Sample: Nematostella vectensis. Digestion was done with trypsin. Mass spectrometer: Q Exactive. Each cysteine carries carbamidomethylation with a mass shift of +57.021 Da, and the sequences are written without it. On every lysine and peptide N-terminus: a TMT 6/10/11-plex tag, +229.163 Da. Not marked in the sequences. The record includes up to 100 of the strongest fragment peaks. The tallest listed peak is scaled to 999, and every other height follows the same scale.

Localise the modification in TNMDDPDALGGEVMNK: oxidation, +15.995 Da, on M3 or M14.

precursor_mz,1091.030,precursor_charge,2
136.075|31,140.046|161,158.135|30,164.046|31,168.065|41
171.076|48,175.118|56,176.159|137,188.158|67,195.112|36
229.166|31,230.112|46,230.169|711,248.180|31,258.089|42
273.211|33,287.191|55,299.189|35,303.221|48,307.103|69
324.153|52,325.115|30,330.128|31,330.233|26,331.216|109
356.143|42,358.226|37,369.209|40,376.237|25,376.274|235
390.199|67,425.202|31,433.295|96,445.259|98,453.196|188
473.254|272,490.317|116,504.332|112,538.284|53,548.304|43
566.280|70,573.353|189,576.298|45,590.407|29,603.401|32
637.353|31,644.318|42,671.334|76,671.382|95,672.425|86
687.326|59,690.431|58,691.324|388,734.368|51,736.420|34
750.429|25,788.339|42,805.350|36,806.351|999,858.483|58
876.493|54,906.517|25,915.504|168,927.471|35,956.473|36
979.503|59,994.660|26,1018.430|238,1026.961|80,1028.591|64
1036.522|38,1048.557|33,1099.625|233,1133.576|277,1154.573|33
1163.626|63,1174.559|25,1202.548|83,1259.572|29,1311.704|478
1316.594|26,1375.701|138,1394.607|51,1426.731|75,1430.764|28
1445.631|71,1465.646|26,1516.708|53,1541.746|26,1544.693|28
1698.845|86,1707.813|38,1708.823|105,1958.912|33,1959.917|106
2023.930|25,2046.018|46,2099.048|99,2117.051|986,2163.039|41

The fragment evidence, b4 at 691.324, b5 at 806.351 and b7 at 1018.430, agrees with M14 but not with M3. Localized to M14: TNMDDPDALGGEVM[Oxidation]NK.

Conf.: 99%
Fragment matches:
- cleaved tag, 230.169
- a1, 303.221
- b1, 331.216
- y1, 376.274
- b2, 445.259
- y2, 490.317
- y8-NH3 2+, 538.284
- a3, 548.304
- y3-CH4SO, 573.353
- b3, 576.298
- y3, 637.353
- y4-CH4SO, 672.425
- b4, 691.324
- y4, 736.420
- b5-H2O, 788.339
- b5, 806.351
- y6-CH4SO, 858.483
- y7-CH4SO, 915.504
- y7, 979.503
- b7, 1018.430
- y8-CH4SO, 1028.591
- y9-CH4SO, 1099.625
- y9, 1163.626
- a9, 1174.559
- b9, 1202.548
- b10, 1259.572
- y11-CH4SO, 1311.704
- b11, 1316.594
- y11, 1375.701
- y12-CH4SO, 1426.731
- b12, 1445.631
- a13, 1516.708
- b13, 1544.693